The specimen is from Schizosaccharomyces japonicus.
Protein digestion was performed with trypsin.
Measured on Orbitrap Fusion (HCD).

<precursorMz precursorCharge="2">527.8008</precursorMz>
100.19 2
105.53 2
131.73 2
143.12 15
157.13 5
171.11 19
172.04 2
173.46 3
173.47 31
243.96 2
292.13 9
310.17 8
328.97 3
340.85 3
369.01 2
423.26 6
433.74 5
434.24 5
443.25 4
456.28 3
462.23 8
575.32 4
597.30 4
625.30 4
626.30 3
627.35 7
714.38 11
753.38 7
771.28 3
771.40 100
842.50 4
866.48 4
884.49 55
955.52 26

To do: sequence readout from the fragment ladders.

Charge 2+ and m/z 527.8008 put the neutral mass of the precursor at 1053.587 Da.

The y-ion series, read from the C-terminus, with a start of 19.018 (water plus a proton):
y2 310.17: +291.15 = a gap that fits K + Y (order open)
y3 423.26: +113.09 = L/I
y5 627.35: +204.09 = a gap that fits F + G (order open)
y6 714.38: +87.03 = S
y7 771.40: +57.02 = G
y8 884.49: +113.09 = L/I
y9 955.52: +71.03 = A
From the last y ion up to MH+: 99.07 = V

What the steps support is VALGS<gap 204.09>L<gap 291.15>; they leave the rest open. L is written for L/I.

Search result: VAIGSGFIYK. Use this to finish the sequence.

204.09 = GF (calculated 204.090)
291.15 = YK (calculated 291.158)
The peptide's calculated mass is 1053.586 Da.

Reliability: very strong
Matched peaks:
- 143.12: a2
- 171.11: b2
- 292.13: int SGF
- 310.17: y2
- 423.26: y3
- 433.74: y8-18(2+)
- 627.35: y5
- 714.38: y6
- 771.40: y7
- 866.48: y8-18
- 884.49: y8
- 955.52: y9